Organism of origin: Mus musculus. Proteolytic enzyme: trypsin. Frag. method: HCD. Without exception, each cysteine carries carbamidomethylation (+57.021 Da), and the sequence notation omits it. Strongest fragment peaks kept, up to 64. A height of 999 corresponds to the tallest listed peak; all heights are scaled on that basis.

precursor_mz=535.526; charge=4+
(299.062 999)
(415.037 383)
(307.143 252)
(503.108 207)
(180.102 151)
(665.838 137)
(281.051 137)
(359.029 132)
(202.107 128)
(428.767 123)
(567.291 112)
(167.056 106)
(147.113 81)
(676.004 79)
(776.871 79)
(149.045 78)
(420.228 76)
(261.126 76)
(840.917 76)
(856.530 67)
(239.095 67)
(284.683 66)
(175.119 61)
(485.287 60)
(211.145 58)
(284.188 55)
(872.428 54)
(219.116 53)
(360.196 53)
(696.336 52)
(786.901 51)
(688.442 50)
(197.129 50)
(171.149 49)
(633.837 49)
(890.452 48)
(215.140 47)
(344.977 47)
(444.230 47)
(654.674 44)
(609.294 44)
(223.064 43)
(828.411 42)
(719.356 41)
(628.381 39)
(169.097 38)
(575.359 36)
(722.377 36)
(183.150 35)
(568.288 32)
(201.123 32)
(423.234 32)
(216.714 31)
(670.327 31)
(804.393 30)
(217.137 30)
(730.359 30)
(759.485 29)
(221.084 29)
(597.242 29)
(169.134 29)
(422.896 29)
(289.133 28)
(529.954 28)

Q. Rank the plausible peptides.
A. IM(ox)VVKDVEREDIEFICK
Confidence in the match: confident, 99%

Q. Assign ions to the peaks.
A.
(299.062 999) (n/a)
(415.037 383) (n/a)
(307.143 252) (y2)
(503.108 207) (n/a)
(180.102 151) (n/a)
(665.838 137) (b11++)
(281.051 137) (n/a)
(359.029 132) (n/a)
(202.107 128) (n/a)
(428.767 123) (n/a)
(567.291 112) (y4)
(167.056 106) (n/a)
(147.113 81) (y1)
(676.004 79) (y16+++)
(776.871 79) (y12++)
(149.045 78) (n/a)
(420.228 76) (y3)
(261.126 76) (b2)
(840.917 76) (y13++)
(856.530 67) (n/a)
(239.095 67) (n/a)
(284.683 66) (n/a)
(175.119 61) (n/a)
(485.287 60) (n/a)
(211.145 58) (n/a)
(284.188 55) (n/a)
(872.428 54) (n/a)
(219.116 53) (n/a)
(360.196 53) (b3)
(696.336 52) (y5)
(786.901 51) (b13++)
(688.442 50) (n/a)
(197.129 50) (b2-CH4SO)
(171.149 49) (n/a)
(633.837 49) (n/a)
(890.452 48) (y14++)
(215.140 47) (n/a)
(344.977 47) (n/a)
(444.230 47) (b11+++)
(654.674 44) (n/a)
(609.294 44) (n/a)
(223.064 43) (n/a)
(828.411 42) (n/a)
(719.356 41) (y11++)
(628.381 39) (n/a)
(169.097 38) (n/a)
(575.359 36) (n/a)
(722.377 36) (b12++)
(183.150 35) (n/a)
(568.288 32) (n/a)
(201.123 32) (n/a)
(423.234 32) (n/a)
(216.714 31) (n/a)
(670.327 31) (n/a)
(804.393 30) (n/a)
(217.137 30) (n/a)
(730.359 30) (n/a)
(759.485 29) (n/a)
(221.084 29) (n/a)
(597.242 29) (n/a)
(169.134 29) (n/a)
(422.896 29) (n/a)
(289.133 28) (y2-H2O)
(529.954 28) (n/a)

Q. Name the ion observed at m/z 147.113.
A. m/z 147.113: y1, the last residue (K), charge 1+.

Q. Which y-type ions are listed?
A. y1, y2, y3, y4, y5, y11, y12, y13, y14 and y16.

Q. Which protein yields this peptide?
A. T-complex protein 1 subunit delta (Cct4, P80315), residues 322 to 338.